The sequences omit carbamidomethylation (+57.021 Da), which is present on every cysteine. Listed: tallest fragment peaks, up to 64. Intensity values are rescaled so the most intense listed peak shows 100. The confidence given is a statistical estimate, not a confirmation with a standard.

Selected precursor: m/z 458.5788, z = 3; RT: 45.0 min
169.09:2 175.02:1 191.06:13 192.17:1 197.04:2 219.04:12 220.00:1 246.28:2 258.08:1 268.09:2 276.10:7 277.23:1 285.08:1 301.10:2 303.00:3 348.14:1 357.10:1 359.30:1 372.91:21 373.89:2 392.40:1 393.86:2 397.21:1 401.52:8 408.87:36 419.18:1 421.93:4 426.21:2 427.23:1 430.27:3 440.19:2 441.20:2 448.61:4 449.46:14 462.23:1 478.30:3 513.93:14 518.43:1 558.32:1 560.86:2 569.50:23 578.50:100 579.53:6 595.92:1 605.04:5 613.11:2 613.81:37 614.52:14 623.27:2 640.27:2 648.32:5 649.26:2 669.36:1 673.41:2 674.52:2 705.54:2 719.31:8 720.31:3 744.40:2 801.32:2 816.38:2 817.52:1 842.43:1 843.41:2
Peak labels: 705.54 is y6; 421.93 is y7^2; 478.30 is y8^2; 513.93 is y9^2; 578.50 is y10^2; 613.81 is y11^2; 219.04 is b2; 430.27 is y4-H2O; 569.50 is y10-H2O^2; 605.04 is y11-H2O^2; 191.06 is a2
Best match: FAEAIHEKFPGK
Confidence: firm, 99%
PTMs: none
Calculated monoisotopic mass: 1372.7139 Da
Precursor error: +0.5 ppm
Intensity explained: 53%
Bonds covered: 6 of 11
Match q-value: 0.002
Taxon: Thermaerobacillus caldiproteolyticus
Observed mass: 1372.715 Da
Residues the ladder does not order: E7-K12

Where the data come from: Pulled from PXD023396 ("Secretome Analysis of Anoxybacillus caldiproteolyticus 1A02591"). Material from Thermaerobacillus caldiproteolyticus was analysed. Sample details: strain: 1A02591; material: culture supernatant (secretome); medium: casein medium (0.3% casein, 0.2% yeast extract, artificial seawater, pH 7.5); time: 12 h growth at 55°C; extract: TCA/acetone precipitated proteins, trypsin digest; genome: JAEILW000000000. Protease for the digest: trypsin. The mass spectrometer used was LTQ Orbitrap Elite, with CID as the fragmentation method. Fragment m/z values are accurate only to about 0.5.